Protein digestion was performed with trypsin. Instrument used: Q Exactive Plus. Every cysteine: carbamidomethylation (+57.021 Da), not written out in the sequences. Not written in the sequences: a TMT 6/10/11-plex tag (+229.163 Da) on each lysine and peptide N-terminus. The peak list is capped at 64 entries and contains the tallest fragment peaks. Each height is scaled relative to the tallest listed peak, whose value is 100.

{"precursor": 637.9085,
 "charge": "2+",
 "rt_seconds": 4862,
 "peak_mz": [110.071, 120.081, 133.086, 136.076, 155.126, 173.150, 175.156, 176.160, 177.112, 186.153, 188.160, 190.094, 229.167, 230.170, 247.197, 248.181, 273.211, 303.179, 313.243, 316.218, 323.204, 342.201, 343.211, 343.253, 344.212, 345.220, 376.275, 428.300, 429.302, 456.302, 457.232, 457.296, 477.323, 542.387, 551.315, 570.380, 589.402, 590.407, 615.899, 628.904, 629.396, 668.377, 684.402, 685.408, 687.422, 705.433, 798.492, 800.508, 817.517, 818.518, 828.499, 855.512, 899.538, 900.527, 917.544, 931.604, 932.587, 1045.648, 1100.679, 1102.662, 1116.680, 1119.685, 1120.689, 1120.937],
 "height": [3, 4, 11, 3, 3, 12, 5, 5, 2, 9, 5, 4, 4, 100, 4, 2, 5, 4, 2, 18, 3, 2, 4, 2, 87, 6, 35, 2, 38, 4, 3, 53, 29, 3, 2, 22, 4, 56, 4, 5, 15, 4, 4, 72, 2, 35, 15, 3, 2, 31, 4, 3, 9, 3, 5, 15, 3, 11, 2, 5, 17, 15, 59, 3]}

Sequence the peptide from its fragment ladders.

In neutral form, the 2+ precursor at m/z 637.9085 has a mass of 1273.802 Da.

y ions in order from the C-terminus, measured from water plus a proton (19.018):
y1 376.275: +357.257 = K(+229.16)
y2 477.323: +101.048 = T
y3 590.407: +113.084 = L/I
y4 705.433: +115.026 = D
y5 818.518: +113.085 = L/I
y6 931.604: +113.086 = L/I
What is left from the last y ion to MH+: 343.21 = N with the terminal +229.16

b ladder as read from the N-terminus, with a proton (1.007) as the base:
b1 344.212: +343.205 = N with the terminal +229.16
b2 457.296: +113.084 = L/I
b3 570.380: +113.084 = L/I
b4 685.408: +115.028 = D
b5 798.492: +113.084 = L/I
b6 899.538: +101.046 = T
Remaining mass between the last b ion and MH+ - H2O: 357.26 = K(+229.16)

We match the spectrum to NIIDLTK, calculated mass 1273.801 Da. Note that the steps do not separate L from I.

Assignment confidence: 99%
Assigned peaks: intact tag 230.170 | b_1 344.212 | b_4 685.408 | y_3 590.407 | b_2 457.296 | a_2 429.302 | y_1 376.275 | y_4 705.433 | y_5 818.518 | y_2 477.323 | b_3 570.380 | a_1 316.218 | parent-17^2+ 629.396 | y_6 931.604 | b_5 798.492 | b_6 899.538 | parent-18^2+ 628.904 | b_4-17 668.377 | a_3 542.387 | y_5-18 800.508 | y_4-18 687.422 | internal-IID 342.201